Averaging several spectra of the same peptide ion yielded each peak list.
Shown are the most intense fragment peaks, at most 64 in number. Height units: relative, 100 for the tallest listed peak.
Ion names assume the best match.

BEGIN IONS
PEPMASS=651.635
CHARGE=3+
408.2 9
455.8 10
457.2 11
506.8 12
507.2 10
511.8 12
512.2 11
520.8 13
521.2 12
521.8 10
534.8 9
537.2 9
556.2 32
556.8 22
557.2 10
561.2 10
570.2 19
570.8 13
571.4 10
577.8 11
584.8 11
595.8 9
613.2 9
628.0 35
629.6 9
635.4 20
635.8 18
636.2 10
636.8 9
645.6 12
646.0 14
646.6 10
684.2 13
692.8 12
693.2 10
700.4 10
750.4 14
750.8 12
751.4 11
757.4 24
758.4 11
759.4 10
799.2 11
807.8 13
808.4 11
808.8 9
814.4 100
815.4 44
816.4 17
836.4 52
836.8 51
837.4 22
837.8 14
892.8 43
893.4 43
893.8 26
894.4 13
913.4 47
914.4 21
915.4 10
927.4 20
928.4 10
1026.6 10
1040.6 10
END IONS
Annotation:
* 408.2 = y3
* 520.8 = b10++
* 537.2 = y4
* 570.2 = b11++
* 577.8 = y10++
* 635.4 = y11++
* 684.2 = b7
* 692.8 = y12++
* 750.4 = y13++
* 757.4 = y6
* 758.4 = y6 iso1
* 807.8 = y14++
* 814.4 = y7
* 815.4 = y7 iso1
* 836.4 = y15++
* 892.8 = y16++
* 913.4 = y8
* 914.4 = y8 iso1
* 927.4 = b9
* 928.4 = b9 iso1
* 1026.6 = y9
* 1040.6 = b10
First choice: APLGDDDDKIVGGYEC(cam)TK [99%]
Chemical formula: C82H129N21O32S
Bonds covered: 13 of 17
Order not fixed by the main ion series: A1-P2, G13-Y14, C16-K18

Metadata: The sample derives from Danio rerio. Fragmentation technique: CID. Fragment m/z values are accurate only to about 0.5.